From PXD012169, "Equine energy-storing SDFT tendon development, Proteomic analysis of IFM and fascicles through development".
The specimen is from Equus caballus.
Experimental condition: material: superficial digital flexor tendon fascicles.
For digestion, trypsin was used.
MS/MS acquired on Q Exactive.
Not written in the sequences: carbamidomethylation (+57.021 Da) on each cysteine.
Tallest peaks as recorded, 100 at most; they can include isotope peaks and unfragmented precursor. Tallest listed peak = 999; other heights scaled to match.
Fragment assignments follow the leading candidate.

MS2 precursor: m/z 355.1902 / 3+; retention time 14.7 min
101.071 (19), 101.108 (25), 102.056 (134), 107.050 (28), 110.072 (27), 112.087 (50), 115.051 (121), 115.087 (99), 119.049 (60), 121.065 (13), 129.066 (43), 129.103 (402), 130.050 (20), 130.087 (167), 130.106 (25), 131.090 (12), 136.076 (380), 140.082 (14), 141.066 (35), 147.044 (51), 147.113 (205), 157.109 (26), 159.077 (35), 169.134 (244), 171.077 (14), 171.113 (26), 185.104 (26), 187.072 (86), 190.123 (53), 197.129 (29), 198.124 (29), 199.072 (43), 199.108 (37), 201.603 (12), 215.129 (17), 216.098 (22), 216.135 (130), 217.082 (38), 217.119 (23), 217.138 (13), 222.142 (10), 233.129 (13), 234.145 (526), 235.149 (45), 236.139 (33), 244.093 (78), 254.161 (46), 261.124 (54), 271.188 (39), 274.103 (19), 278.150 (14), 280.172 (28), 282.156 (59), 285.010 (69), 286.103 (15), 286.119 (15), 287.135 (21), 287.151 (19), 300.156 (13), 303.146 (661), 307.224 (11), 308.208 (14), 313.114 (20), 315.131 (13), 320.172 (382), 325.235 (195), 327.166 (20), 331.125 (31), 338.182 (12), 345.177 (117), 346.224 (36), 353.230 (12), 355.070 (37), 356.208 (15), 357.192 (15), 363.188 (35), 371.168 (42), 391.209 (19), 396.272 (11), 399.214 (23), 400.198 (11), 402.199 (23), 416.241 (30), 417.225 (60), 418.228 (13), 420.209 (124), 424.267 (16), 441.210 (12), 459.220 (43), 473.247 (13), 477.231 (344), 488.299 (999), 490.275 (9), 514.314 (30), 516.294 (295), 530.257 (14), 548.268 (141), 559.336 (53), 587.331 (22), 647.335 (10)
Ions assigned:
101.071 → internal AG-28
101.108 → Imm-K
102.056 → Imm-E
112.087 → Imm-R-17
115.051 → internal GG
129.066 → internal AG
129.103 → y1-18
130.087 → y1-17
130.106 → y1-18 M+1
131.090 → y1-17 M+1
136.076 → Imm-Y
147.113 → y1
159.077 → internal GE-28
169.134 → internal PV-28
171.113 → internal VA
187.072 → internal GE
197.129 → internal PV
199.072 → internal ES-18
201.603 → y4-18(2+)
216.135 → y2-18
217.082 → internal ES
217.119 → y2-17
217.138 → y2-18 M+1
234.145 → y2
235.149 → y2 M+1
244.093 → internal GGE
254.161 → internal RP
274.103 → internal GES
303.146 → b2-17
315.131 → internal AGGE
320.172 → b2
331.125 → internal GGES
345.177 → y3-18
353.230 → internal RPV
363.188 → y3
399.214 → b3-18
400.198 → b3-17
402.199 → y4-18
417.225 → b3
418.228 → b3 M+1
420.209 → y4
424.267 → internal RPVA
477.231 → y5
488.299 → a4
516.294 → b4
530.257 → y6-18
548.268 → y6
559.336 → a5
587.331 → b5
647.335 → y7
Assignment: YRPVAGGESK
Confidence: confident
Next best: none close
Mods: none | Precursor error: +2.8 ppm | Matched intensity: 80% | Cleavages seen: 8 of 9 | From protein: Collagen alpha-1(XII) chain (COL12A1, A0A3Q2HPX3) | Protein positions: 757-766 | Organism: Equus caballus | Precursor neutral mass: 1062.549 Da | Residues whose order the peaks leave open: Y1-R2